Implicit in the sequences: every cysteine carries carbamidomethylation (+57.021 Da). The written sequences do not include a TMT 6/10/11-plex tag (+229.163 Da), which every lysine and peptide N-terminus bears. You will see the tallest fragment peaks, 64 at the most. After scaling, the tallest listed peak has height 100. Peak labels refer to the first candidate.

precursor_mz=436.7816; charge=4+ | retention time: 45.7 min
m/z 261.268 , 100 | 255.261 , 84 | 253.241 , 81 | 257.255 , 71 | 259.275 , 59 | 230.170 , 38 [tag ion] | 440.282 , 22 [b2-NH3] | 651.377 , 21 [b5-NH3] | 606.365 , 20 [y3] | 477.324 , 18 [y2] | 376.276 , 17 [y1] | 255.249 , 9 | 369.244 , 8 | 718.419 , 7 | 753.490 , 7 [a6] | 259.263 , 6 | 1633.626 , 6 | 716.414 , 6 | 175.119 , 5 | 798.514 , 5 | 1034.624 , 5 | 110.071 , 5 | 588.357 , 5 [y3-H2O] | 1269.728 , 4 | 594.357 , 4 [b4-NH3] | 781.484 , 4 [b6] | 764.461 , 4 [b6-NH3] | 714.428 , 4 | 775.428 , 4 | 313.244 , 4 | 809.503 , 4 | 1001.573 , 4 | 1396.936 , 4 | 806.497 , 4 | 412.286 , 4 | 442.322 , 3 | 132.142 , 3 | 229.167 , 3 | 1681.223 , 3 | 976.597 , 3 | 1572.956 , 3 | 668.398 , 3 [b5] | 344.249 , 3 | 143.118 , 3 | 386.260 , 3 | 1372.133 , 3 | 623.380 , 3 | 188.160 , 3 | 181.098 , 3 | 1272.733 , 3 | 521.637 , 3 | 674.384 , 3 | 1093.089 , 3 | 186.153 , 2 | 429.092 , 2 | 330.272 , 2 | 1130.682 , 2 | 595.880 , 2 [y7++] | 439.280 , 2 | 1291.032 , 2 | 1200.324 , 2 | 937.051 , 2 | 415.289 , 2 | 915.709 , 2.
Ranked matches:
1. RAPGGIKETK [99%]
Mods: only the fixed ones
Chemical formula: C69[13C]12H141N18[15N]3O20
Theoretical neutral mass: 1743.0975 Da
Cleavages seen: 6 of 9
Source protein: Myeloid leukemia factor 1 (MGAL_10B001695, A0A8B6BGN5)
Order taken from the database: R1-P3

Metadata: The analysed material came from Mytilus galloprovincialis. Recorded for this sample: run type: fraction series; material: gills; mixed conditions: control, solvent control (acetone) and TDCPP 10 µg/L at 7 and 28 days; extract: high pH reversed-phase peptide fraction; fraction: fraction 7. Digestion was done with trypsin. Spectrometer: LTQ Orbitrap Elite.